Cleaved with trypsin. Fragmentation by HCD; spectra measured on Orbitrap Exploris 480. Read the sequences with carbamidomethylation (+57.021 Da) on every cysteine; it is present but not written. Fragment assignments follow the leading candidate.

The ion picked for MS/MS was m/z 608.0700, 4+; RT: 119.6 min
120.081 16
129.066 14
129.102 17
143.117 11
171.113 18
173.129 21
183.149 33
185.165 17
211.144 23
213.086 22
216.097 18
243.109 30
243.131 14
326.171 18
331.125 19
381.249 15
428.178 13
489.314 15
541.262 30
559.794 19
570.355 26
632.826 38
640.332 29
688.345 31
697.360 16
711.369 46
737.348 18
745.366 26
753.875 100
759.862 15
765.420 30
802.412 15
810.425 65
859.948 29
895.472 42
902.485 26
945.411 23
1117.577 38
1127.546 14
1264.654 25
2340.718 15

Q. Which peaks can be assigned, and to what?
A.
mz,ion
120.081,imm F
129.102,y1-18
143.117,VA-28 internal
171.113,VA internal
183.149,PL-28 internal
211.144,PL internal
213.086,DP internal
216.097,b2
243.109,NQ internal
326.171,DPL internal
331.125,b3
381.249,PLVA internal
428.178,b4
489.314,y4
541.262,b5
632.826,y10^2
640.332,b6
688.345,y11-17^2
711.369,b7
745.366,y12-17^2
753.875,y12^2
765.420,y6
810.425,precursor^3
859.948,y14^2
895.472,y15^2
902.485,y7
1117.577,y9
1264.654,y10

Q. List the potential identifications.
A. TNDPLVAVLNQFSQHFERVSK
ID confidence: 0.99
Close rivals: none found